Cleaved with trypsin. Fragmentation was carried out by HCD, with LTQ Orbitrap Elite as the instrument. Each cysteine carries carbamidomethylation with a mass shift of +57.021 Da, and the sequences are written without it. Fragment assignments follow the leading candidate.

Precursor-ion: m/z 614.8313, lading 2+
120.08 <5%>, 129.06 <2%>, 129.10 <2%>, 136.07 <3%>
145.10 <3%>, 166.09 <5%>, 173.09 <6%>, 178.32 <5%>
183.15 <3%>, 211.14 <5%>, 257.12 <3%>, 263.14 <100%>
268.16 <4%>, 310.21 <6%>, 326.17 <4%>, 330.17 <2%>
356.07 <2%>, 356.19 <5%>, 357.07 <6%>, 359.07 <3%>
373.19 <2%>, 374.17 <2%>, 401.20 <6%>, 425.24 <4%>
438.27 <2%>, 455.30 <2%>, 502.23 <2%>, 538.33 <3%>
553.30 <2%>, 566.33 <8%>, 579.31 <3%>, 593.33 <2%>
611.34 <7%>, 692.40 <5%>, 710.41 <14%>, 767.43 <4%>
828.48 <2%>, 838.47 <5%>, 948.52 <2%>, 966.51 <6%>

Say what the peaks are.
166.09 is y1, 263.14 is y2, 828.48 is y8, 173.09 is b2, 401.20 is b4, 611.34 is b6, 710.41 is b7, 767.43 is b8, 838.47 is b9, 966.51 is b10, 373.19 is y3-H2O, 374.17 is y3-NH3, 502.23 is y5-NH3, 268.16 is b3-H2O, 593.33 is b6-H2O, 692.40 is b7-H2O, 948.52 is b10-H2O, 145.10 is a2, 129.06 is internal GA, 183.15 is internal PL-CO, 211.14 is internal PL, 257.12 is internal GAQ, 310.21 is internal PLV, 326.17 is internal IDP, 330.17 is internal TID, 356.19 is internal VGAQ, 425.24 is internal DPLV, 438.27 is internal PLVGA, 566.33 is internal PLVGAQ, 120.08 is imm(F)

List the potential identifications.
ATIDPLVGAQPF
Certainty: 0.99

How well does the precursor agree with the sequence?
Referenced to the computed m/z of 614.8322, the error is -1.5 ppm.

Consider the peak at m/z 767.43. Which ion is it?
The ion b8 gives the peak at m/z 767.43; it corresponds to the first 8 residues (ATIDPLVG), charge 1+.

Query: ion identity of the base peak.
The annotation at m/z 263.14 is y2, which stands for the last 2 residues (PF), charge 1+.